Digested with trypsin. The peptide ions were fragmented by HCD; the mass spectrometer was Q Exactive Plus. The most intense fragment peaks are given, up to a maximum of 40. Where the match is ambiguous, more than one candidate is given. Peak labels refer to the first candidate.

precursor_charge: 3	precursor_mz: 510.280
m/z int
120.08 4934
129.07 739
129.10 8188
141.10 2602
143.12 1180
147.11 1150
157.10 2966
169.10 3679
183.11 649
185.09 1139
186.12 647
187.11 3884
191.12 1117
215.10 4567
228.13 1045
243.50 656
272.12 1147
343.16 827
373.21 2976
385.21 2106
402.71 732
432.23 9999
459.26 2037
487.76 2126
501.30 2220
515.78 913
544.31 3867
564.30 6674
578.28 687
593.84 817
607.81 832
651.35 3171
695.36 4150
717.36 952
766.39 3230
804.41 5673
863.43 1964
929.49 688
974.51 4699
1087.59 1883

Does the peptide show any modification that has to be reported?
No reportable modification.

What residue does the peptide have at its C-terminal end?
Lysine, K.

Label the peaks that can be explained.
147.11 = y1 +K, 373.21 = y3 +PE, 187.11 = y3^2+, 501.30 = y4 +K, 804.41 = y7 +STD, 402.71 = y7^2+, 974.51 = y9 +GI, 487.76 = y9^2+, 1087.59 = y10 +L, 544.31 = y10^2+, 593.84 = y11^2+ +V, 651.35 = y12^2+ +D, 129.07 = b2 +AG, 228.13 = b3 +V, 343.16 = b4 +D, 129.10 = y1-H2O, 272.12 = internal GVD, 385.21 = internal DVLG

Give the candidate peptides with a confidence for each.
1. AGVDVLGISTDKPEK (prob. 99%)

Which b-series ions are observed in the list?
b2, b3 and b4.

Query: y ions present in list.
y1, y3, y4, y7, y9, y10, y11 and y12.